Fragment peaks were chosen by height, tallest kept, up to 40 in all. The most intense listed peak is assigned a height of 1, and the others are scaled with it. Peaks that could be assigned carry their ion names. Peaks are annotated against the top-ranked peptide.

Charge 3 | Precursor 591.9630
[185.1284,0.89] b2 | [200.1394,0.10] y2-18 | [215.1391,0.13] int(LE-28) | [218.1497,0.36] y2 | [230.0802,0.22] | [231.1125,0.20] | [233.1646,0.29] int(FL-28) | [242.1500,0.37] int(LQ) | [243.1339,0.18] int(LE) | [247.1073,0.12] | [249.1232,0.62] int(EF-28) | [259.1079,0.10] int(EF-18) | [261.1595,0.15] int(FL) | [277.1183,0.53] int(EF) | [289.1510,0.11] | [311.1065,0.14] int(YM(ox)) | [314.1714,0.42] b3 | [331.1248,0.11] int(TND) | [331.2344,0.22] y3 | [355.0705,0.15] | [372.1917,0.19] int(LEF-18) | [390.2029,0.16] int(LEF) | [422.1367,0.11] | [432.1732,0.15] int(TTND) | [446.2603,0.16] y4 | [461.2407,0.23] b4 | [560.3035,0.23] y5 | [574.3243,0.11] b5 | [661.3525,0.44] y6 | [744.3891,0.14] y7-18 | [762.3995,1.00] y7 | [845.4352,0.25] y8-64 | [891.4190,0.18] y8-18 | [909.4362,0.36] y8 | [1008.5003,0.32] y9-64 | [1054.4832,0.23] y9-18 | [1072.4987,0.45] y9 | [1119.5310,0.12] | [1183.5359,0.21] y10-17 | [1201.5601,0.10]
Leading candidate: ALEFLQYM(ox)TTNDLAK
ID confidence: 99%
Modified residues: oxidation on M8
Cleavages seen: 12 of 14
Protein: Aminomethyltransferase (gcvT, Q8KBJ9)
Protein positions: 61-75
Organism: Chlorobaculum tepidum

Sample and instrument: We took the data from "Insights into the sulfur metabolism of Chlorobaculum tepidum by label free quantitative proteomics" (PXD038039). The biological material was derived from Chlorobaculum tepidum TLS. The sample: material: extracellular sulfur globules; time: 20 hours post incubation. The protease here was trypsin. The method of fragmentation was HCD.